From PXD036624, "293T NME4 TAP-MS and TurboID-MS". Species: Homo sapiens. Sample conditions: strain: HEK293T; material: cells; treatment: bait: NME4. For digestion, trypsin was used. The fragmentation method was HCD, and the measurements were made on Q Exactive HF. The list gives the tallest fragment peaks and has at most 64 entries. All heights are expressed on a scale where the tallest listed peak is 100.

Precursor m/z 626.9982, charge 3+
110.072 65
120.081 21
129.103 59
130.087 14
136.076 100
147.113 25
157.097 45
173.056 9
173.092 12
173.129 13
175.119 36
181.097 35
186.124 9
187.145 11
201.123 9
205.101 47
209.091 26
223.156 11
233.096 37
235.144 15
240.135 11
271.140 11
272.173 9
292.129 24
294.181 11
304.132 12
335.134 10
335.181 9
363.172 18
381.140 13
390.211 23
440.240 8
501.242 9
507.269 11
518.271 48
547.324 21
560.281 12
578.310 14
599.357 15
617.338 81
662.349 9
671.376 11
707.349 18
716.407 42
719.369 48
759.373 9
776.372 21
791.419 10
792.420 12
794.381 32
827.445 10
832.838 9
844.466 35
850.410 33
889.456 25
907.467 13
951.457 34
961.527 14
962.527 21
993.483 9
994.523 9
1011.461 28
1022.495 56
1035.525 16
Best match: AAQVHAESLQQVVQSQR
Confidence: 0.99
Mods: none; Formula: C78H131N27O27; Explained intensity: 34%; Cleavages seen: 12 of 16; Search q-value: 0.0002; Observed mass: 1877.973 Da; Order not fixed by the main ion series: A1-Q3, V4-H5, S15-Q16
Assignments: 617.34 -> y5, 110.07 -> immonium H, 518.27 -> y4, 716.41 -> y6, 175.12 -> y1, 844.47 -> y7, 794.38 -> b8, 889.46 -> b9-H2O, 390.21 -> y3, 776.37 -> b8-H2O, 707.35 -> b7, 1035.53 -> b10, 578.31 -> b6, 907.47 -> b9, 271.14 -> b3, 507.27 -> b5, 827.45 -> y7-NH3, 501.24 -> y4-NH3